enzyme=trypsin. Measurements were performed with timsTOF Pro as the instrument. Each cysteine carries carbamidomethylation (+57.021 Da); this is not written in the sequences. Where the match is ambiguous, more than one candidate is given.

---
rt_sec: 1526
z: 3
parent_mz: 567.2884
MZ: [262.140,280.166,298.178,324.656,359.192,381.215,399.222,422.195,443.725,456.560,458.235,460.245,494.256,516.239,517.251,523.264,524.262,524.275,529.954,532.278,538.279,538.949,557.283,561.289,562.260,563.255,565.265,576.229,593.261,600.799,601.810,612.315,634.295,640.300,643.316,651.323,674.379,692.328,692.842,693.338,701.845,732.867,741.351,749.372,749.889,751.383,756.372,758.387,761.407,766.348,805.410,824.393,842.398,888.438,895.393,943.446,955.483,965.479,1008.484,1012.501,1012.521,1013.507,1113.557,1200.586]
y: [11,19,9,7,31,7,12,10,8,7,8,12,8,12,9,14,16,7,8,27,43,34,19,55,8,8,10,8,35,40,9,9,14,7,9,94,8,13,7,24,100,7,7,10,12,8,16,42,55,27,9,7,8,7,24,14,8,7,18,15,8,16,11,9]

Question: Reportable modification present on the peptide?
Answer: No reportable modification.

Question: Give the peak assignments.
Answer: y(2) at 262.140; b(3)-H2O at 280.166; b(3) at 298.178; y(3) at 359.192; b(4)-H2O at 381.215; b(4) at 399.222; y(4) at 460.245; y(16)+++ at 538.279; y(11)++ at 557.283; y(5) at 561.289; y(12)++ at 600.799; y(13)++ at 651.323; y(6) at 674.379; y(14)-H2O++ at 692.842; y(14)-NH3++ at 693.338; y(14)++ at 701.845; y(15)-H2O++ at 749.372; y(15)++ at 758.387; y(7) at 761.407; y(9) at 955.483; b(11)-H2O at 1008.484; y(10) at 1012.501; y(10) iso1 at 1013.507; y(11) at 1113.557; y(12) at 1200.586

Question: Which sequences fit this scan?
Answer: SPLTTSTGGHSLTTPDK
Certainty: 99%